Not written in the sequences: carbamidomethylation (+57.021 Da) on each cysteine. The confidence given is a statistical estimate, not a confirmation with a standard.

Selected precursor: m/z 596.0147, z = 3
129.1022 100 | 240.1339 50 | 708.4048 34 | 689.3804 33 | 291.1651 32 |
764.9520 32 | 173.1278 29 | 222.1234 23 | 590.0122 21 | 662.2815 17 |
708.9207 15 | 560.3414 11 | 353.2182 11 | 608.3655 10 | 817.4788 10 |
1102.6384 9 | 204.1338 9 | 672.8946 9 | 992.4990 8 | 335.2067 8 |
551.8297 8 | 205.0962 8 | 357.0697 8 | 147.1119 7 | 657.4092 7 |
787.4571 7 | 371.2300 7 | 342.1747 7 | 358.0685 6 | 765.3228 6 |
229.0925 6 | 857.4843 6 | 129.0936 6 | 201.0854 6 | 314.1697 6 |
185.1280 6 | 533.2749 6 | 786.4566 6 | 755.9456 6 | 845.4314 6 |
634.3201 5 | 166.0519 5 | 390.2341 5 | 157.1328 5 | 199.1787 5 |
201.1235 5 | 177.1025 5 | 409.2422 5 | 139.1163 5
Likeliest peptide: EKLAELTALKEGLVSGK (99%)
Formula: C79H140N20O26; Calculated mass: 1785.0248 Da; Precursor error: -1.4 ppm; Share of listed intensity explained: 67%; Bond coverage: 12 of 16; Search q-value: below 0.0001; Species: Bacillus subtilis; Observed mass: 1785.022 Da
Assigned peaks: y1-H2O at 129.1022 | b2-H2O at 240.1339 | y14^2 at 708.4048 | y7 at 689.3804 | y3 at 291.1651 | y15^2 at 764.9520 | prec-H2O^3 at 590.0122 | y6 at 560.3414 | b3-H2O at 353.2182 | y12^2 at 608.3655 | y8 at 817.4788 | y11 at 1102.6384 | y2 at 204.1338 | y13^2 at 672.8946 | y11^2 at 551.8297 | y1 at 147.1119 | b3 at 371.2300 | int. AE at 201.0854 | int. LAE at 314.1697 | int. LA at 185.1280 | y15-H2O^2 at 755.9456 | y4 at 390.2341 | int. LA-CO at 157.1328 | y8^2 at 409.2422

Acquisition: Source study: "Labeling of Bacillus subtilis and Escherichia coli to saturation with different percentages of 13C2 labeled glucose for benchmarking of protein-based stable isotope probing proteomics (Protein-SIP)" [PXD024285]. Organisms in this study: Escherichia coli and Bacillus subtilis subsp. subtilis 6051-HGW. Sample conditions: strain: ATCC 6051; material: cells; medium: Bacillus minimal medium with glucose; treatment: glucose-2-13C labeling; dose: 0% 13C2 glucose (natural abundance). Enzymatic digestion was performed using trypsin. Data were collected with HCD fragmentation on Q Exactive Plus.